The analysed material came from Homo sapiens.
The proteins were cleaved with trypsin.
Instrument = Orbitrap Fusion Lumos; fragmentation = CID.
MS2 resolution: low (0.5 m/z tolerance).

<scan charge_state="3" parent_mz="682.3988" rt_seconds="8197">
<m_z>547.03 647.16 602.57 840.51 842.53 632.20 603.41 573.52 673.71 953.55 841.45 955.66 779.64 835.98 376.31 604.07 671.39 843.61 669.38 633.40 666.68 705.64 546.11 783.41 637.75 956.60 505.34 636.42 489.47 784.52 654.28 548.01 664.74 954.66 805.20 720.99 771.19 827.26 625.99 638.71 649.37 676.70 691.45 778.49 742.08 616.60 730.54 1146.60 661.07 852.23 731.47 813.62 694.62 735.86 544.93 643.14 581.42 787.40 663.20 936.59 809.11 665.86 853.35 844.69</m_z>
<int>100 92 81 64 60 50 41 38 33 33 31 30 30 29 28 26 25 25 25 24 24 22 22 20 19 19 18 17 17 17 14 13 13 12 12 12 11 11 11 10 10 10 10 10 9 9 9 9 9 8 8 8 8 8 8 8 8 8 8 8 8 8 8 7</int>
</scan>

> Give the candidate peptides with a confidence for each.
* (tmt)-ILVATDIHLGFMEK(tmt) | 99%

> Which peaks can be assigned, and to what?
376.31 = y1, 505.34 = y2, 636.42 = y3, 783.41 = y4, 840.51 = y5, 953.55 = y6, 546.11 = y7^2, 602.57 = y8^2, 852.23 = y13^2, 842.53 = b6, 955.66 = b7, 547.03 = b8^2, 632.20 = b10^2, 705.64 = b11^2, 771.19 = b12^2, 936.59 = y6-NH3, 676.70 = parent-H2O^3, 841.45 = y5 isotope, 843.61 = b6 isotope, 954.66 = y6 isotope, 956.60 = b7 isotope